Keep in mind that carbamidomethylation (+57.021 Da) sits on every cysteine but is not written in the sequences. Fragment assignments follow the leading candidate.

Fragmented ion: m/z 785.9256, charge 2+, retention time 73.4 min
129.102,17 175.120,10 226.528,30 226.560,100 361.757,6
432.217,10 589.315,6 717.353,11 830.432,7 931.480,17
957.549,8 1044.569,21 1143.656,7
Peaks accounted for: 175.12 is y1; 432.22 is y4; 717.35 is y7; 830.43 is y8; 931.48 is y9; 1044.57 is y10; 1143.66 is y11
Likeliest peptide: INEAVLTIVADGAER
Est. probability: 0.99
Chemical formula: C67H115N19O24
Calculated monoisotopic mass: 1569.8362 Da
Bonds covered: 7 of 14
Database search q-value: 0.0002
Measured neutral mass: 1569.837 Da

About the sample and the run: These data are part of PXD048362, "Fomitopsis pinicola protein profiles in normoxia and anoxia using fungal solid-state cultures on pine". Biological source: Fomitopsis pinicola. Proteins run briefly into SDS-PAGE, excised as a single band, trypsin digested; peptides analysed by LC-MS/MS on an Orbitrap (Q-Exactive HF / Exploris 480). The peptides result from digestion with trypsin. Spectra from Orbitrap Exploris 480.